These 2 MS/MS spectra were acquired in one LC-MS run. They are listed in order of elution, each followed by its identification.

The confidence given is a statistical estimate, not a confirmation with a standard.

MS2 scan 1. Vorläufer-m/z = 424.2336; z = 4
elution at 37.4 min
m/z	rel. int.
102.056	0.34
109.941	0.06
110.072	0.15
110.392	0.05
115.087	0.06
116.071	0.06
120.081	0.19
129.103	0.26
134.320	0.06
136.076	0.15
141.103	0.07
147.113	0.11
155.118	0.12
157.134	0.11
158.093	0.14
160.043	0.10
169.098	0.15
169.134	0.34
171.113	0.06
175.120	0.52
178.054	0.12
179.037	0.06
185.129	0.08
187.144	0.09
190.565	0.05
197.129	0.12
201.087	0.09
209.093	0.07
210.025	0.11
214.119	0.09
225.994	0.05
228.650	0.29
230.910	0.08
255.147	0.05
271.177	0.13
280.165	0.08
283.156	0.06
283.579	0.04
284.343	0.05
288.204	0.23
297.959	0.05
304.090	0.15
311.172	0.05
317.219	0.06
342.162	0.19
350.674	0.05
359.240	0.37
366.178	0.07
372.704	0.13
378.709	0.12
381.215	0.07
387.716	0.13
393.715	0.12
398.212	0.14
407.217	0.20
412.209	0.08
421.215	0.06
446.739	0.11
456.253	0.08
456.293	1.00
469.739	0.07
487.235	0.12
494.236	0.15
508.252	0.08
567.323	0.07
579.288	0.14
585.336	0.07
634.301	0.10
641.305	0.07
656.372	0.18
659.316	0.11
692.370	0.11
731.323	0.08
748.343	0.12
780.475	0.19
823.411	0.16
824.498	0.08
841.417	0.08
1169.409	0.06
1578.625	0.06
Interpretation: LDHQFSLPVAEPALR isolated at M+1
Confidence: almost certain, 99%
Source protein: Histone deacetylase 4 (HDAC4, P56524) | Position in protein: 53-67
Fragment assignments:
175.120	y1 +R
288.204	y2 +L
359.240	y3 +A
456.293	y4 +P
228.650	y4^2+
585.336	y5 +E
656.372	y6 +A
366.178	b3 +LDH
494.236	b4 +Q
641.305	b5 +F
841.417	b7 +SL
421.215	b7^2+
469.739	b8^2+ +P
158.093	y1-NH3
271.177	y2-NH3
567.323	y5-H2O
823.411	b7-H2O
412.209	b7-H2O^2+
141.103	int(PA-CO)
157.134	int(AL-CO)
169.098	int(PA)
169.134	int(PV-CO)
171.113	int(VA)
185.129	int(AL)
197.129	int(PV)
201.087	int(AE)
102.056	E immonium
110.072	H immonium
120.081	F immonium

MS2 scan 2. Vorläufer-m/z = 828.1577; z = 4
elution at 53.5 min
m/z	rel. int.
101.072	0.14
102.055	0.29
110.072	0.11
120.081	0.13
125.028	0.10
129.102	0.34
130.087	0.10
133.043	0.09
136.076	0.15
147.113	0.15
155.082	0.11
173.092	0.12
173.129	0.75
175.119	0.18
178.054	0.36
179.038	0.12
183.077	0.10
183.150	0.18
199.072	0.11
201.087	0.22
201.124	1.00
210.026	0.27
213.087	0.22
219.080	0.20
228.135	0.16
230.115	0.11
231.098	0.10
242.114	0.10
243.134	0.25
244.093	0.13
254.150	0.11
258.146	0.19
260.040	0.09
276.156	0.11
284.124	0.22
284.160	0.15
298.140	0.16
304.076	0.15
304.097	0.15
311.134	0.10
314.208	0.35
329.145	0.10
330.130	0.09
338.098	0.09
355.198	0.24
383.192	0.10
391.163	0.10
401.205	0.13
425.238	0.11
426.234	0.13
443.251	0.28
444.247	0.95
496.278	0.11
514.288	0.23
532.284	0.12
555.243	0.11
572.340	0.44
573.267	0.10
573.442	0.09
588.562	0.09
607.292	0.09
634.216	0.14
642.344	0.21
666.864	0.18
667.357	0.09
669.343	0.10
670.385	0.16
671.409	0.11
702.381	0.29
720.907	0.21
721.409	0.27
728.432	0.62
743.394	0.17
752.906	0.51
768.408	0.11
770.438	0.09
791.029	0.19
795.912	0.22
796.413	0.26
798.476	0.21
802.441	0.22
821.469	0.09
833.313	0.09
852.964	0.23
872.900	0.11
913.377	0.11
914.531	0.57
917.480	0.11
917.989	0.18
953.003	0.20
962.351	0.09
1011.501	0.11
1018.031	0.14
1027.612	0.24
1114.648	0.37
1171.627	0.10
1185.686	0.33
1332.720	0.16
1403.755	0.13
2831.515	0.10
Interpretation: SLIEAQTC(+57.02)ENEEAETVTAM(+15.99)ASLSVGVKPAEK isolated at M+1
Confidence: almost certain, 98%
Source protein: Histone deacetylase 4 (HDAC4, P56524) | Position in protein: 1041-1071
Fragment assignments:
147.113	y1 +K
276.156	y2 +E
444.247	y4 +PA
572.340	y5 +K
671.409	y6 +V
728.432	y7 +G
914.531	y9 +SV
1027.612	y10 +L
1114.648	y11 +S
1185.686	y12 +A
1332.720	y13 +M(+15.99)
666.864	y13^2+
1403.755	y14 +A
702.381	y14^2+
752.906	y15^2+ +T
802.441	y16^2+ +V
852.964	y17^2+ +T
917.480	y18^2+ +E
953.003	y19^2+ +A
201.124	b2 +SL
314.208	b3 +I
443.251	b4 +E
514.288	b5 +A
642.344	b6 +Q
743.394	b7 +T
129.102	y1-H2O
130.087	y1-NH3
258.146	y2-H2O
426.234	y4-H2O
670.385	y14-CH4SO^2+
720.907	y15-CH4SO^2+
770.438	y16-CH4SO^2+
425.238	b4-H2O
496.278	b5-H2O
173.129	a2
155.082	int(TA-H2O)
173.092	int(TA)
183.077	int(EA-H2O)
201.087	int(EA)
213.087	int(ET-H2O)
219.080	int(AM(+15.99))
230.115	int(QT)
231.098	int(ET)
243.134	int(IE)
244.093	int(EN)
298.140	int(PAE)
311.134	int(EAQ-H2O)
329.145	int(EAQ)
330.130	int(EEA)
391.163	int(TAM(+15.99)A)
401.205	int(AETV)
101.072	Q immonium
102.055	E immonium
133.043	C(cam) immonium
721.409	y15-CH4SO^2+ M+1
917.989	y18^2+ M+1

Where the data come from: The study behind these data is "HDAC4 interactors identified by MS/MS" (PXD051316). Sampled organism(s): Homo sapiens. Lysates of SK-LMS-1 cells expressing HDAC4-GFP pulled down with GFP-Trap magnetic agarose, eluted in Laemmli buffer, SDS-PAGE, in-gel trypsin digestion, nano UHPLC-MS/MS Top20 DDA, MaxQuant search. Experimental condition: strain: SK-LMS-1; material: cell lysate; genotype: HDAC4-GFP expression; treatment: HDAC4-GFP pull-down (GFP-Trap beads); extract: immunoprecipitate, in-gel trypsin digest; method: nano LC-MS/MS, Top20 data-dependent acquisition. Digestion of the proteins employed trypsin. Peptides were fragmented with HCD.